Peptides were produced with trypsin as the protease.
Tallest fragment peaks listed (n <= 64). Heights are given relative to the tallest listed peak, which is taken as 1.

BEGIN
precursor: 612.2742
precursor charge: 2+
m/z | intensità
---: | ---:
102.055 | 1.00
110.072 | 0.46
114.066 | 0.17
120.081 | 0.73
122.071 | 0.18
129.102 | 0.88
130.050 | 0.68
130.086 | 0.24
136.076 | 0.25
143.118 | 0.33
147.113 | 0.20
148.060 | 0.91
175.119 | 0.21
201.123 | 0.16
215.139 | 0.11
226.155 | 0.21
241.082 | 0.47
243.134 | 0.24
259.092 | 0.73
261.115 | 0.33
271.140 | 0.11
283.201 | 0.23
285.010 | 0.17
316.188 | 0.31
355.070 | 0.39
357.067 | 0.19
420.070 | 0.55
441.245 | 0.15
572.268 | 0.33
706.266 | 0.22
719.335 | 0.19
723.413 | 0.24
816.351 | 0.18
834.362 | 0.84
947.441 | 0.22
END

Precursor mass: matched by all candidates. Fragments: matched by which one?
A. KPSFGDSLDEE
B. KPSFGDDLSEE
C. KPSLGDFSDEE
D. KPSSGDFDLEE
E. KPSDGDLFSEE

D
How many b and y ions match? 4 for A, 3 for B, 3 for C, 6 for D and 3 for E.

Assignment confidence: 0.99
Peaks accounted for:
| m/z | ion |
|---|---|
| 102.055 | immonium E |
| 120.081 | immonium F |
| 130.050 | y1-H2O |
| 148.060 | y1 |
| 226.155 | b2 |
| 259.092 | y2-H2O |
| 572.268 | b6 |
| 719.335 | b7 |
| 816.351 | b8-H2O |
| 834.362 | b8 |
| 947.441 | b9 |